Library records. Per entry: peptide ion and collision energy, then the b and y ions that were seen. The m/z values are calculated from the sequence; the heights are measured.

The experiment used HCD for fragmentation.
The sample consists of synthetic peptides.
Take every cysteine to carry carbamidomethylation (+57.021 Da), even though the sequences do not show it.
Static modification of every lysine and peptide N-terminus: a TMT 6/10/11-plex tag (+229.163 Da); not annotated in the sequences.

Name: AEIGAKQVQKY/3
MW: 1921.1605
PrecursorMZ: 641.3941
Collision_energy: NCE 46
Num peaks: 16
182.081 3 y1
301.207 40 b1
430.250 100 b2
514.829 17 b6^2+
539.339 28 y2
543.334 26 b3
578.858 20 b7^2+
600.355 40 b4
628.392 4 b8^2+
667.398 28 y3
671.393 36 b5
690.424 5 y8^2+
692.422 7 b9^2+
766.466 16 y4
894.525 11 y5
1028.651 6 b6

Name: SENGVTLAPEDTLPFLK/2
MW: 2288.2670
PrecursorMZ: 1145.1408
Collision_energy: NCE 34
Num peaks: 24
317.202 5 b1
376.276 36 y1
446.245 10 b2
489.360 17 y2
560.288 11 b3
617.309 15 b4
636.428 3 y3
716.378 34 b5
733.481 100 y4
817.425 29 b6
846.565 10 y5
930.509 43 b7
947.613 23 y6
1001.547 83 b8
1062.640 6 y7
1191.682 2 y8
1227.642 4 b10
1288.735 56 y9
1342.669 16 b11
1359.772 18 y10
1443.716 6 b12
1472.856 5 y11
1556.801 12 b13
1573.904 8 y12

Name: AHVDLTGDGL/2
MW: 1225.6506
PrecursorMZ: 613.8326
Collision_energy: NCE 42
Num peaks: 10
132.102 13 y1
189.123 17 y2
301.207 32 b1
383.226 9 b5^2+
433.750 2 b6^2+
438.266 100 b2
462.261 2 b7^2+
537.335 17 b3
652.362 72 b4
765.446 6 b5

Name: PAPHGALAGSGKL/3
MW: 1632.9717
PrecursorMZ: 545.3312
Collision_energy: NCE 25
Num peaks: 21
316.690 12 b4^2+
345.200 25 b5^2+
380.719 92 b6^2+
398.260 3 b2
437.261 100 b7^2+
472.779 91 b8^2+
489.360 7 y2
495.313 3 b3
501.290 33 b9^2+
546.381 20 y3
573.317 3 b11^2+
618.867 1 y11^2+
632.372 10 b4
633.413 20 y4
690.435 70 y5
760.430 4 b6
761.472 46 y6
873.514 1 b7
874.556 13 y7
945.593 3 y8
1002.615 5 y9

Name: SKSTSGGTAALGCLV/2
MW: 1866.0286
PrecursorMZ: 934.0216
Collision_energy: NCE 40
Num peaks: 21
231.170 8 y2
317.202 3 b1
391.201 1 y3
532.311 17 b7^2+
582.835 74 b8^2+
618.353 100 b9^2+
653.872 78 b10^2+
674.460 4 b2
710.414 13 b11^2+
738.925 9 b12^2+
761.492 3 b3
818.940 1 b13^2+
862.540 3 b4
949.572 2 b5
1006.593 3 b6
1063.615 5 b7
1164.662 8 b8
1235.700 8 b9
1306.737 7 b10
1419.821 1 b11
1476.842 1 b12

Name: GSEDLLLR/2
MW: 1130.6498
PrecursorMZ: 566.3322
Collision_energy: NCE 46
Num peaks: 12
175.119 48 y1
287.192 4 b1
288.203 6 y2
374.224 4 b2
401.287 3 y3
503.266 10 b3
514.371 23 y4
618.293 100 b4
629.398 4 y5
731.377 20 b5
844.461 4 b6
845.473 3 y7

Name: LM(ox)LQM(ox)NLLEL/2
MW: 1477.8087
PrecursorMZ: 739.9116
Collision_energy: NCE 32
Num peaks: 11
132.102 9 y1
261.145 8 y2
343.254 6 b1
374.229 4 y3
490.290 21 b2
603.374 40 b3
731.432 100 b4
878.468 23 b5
992.511 70 b6
1105.595 40 b7
1218.679 15 b8

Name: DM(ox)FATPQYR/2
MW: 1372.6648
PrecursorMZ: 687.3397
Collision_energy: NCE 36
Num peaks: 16
175.119 58 y1
338.182 10 y2
345.197 59 b1
466.241 4 y3
492.233 11 b2
563.294 100 y4
639.301 12 b3
664.341 15 y5
710.338 17 b4
735.378 30 y6
811.386 31 b5
882.447 42 y7
908.439 6 b6
1029.482 5 y8
1036.497 12 b7
1199.560 11 b8

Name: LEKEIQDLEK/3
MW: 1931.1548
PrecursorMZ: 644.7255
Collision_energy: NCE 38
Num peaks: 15
343.254 43 b1
376.276 100 y1
472.297 21 b2
479.802 56 b4^2+
505.318 27 y2
536.344 26 b5^2+
600.374 21 b6^2+
618.402 60 y3
657.887 94 b7^2+
730.940 13 y8^2+
733.429 26 y4
778.950 14 b9^2+
795.461 19 y9^2+
861.488 19 y5
974.572 19 y6

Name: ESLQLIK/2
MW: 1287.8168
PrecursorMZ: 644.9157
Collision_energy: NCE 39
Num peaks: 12
359.213 51 b1
376.276 69 y1
446.245 65 b2
489.360 35 y2
559.329 47 b3
602.444 23 y3
687.387 100 b4
730.502 12 y4
800.472 40 b5
843.586 6 y5
913.556 13 b6
930.619 9 y6

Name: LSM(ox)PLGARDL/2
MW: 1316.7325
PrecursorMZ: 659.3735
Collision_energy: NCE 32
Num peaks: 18
132.102 4 y1
247.129 16 y2
343.254 100 b1
403.230 7 y3
430.286 44 b2
474.267 6 y4
531.289 13 y5
536.313 44 b8^2+
577.322 67 b3
593.826 80 b9^2+
644.373 9 y6
674.374 2 b4
741.425 56 y7
787.459 23 b5
844.480 8 b6
888.461 9 y8
915.517 9 b7
975.493 26 y9